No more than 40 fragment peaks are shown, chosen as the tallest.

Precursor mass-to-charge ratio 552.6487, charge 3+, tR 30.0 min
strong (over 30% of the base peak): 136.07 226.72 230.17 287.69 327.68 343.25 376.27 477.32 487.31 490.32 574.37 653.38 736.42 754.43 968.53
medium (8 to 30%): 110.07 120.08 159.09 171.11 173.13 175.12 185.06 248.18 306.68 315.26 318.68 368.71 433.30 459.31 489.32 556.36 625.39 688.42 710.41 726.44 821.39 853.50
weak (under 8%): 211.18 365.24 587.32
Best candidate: (tmt)-IFYTVDNPTK(tmt) [secure, 99%]
Calculated monoisotopic mass: 1654.9336 Da | Bond coverage: 9 of 9 | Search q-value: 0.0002 | Protein match: NADH-cytochrome b5 reductase-like protein (CBR2, P83291) | Location: 250-259 | Organism: Arabidopsis thaliana
Interpreted peaks: 574.37 -> y3 | 490.32 -> b2 | 230.17 -> whole tag | 477.32 -> y2 | 653.38 -> b3 | 754.43 -> b4 | 376.27 -> y1 | 287.69 -> y3++ | 343.25 -> b1 | 736.42 -> b4-H2O | 136.07 -> imm Y | 968.53 -> b6 | 315.26 -> a1 | 625.39 -> a3 | 120.08 -> imm F | 556.36 -> y3-H2O | 726.44 -> a4 | 688.42 -> y4 | 853.50 -> b5 | 459.31 -> y2-H2O

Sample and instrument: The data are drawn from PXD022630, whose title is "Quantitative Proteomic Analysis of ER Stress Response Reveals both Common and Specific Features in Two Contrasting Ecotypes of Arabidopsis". The sample under study is from Arabidopsis thaliana. Sample details: material: whole seedlings. Proteolysis: trypsin. How were the spectra acquired? On Q Exactive, using HCD.